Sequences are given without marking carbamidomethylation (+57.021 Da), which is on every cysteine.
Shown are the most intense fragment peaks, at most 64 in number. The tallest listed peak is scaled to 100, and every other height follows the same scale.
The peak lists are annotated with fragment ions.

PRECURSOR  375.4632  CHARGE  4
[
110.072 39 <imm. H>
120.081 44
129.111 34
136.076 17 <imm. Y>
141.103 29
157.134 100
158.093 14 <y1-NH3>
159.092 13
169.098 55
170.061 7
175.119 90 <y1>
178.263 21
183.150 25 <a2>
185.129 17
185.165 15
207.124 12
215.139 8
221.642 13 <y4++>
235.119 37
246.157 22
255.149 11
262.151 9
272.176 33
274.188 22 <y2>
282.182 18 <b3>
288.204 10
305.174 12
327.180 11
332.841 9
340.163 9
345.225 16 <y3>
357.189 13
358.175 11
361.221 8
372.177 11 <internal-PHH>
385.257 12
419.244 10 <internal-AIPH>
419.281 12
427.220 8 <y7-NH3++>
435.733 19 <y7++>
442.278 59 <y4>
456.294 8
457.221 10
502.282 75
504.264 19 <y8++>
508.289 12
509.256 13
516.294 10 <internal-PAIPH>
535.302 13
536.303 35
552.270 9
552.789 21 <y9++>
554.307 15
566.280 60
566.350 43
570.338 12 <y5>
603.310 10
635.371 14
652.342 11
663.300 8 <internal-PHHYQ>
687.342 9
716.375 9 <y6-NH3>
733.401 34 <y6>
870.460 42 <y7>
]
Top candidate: LPAIPHHYQPAVR (prob. 60%); alternatively IPAIPHHYQPAVR (prob. 35%)
Neutral mass: 1497.824 Da

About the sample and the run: The sample was prepared from Rhizobium etli CFN 42. Recorded for this sample: strain: CFN42; material: free-living cells; setting: free-living culture; time: 6 h growth; medium: minimal medium with ammonium chloride and succinate. The enzyme used for digestion was trypsin. Instrument: LTQ; fragmentation: HCD.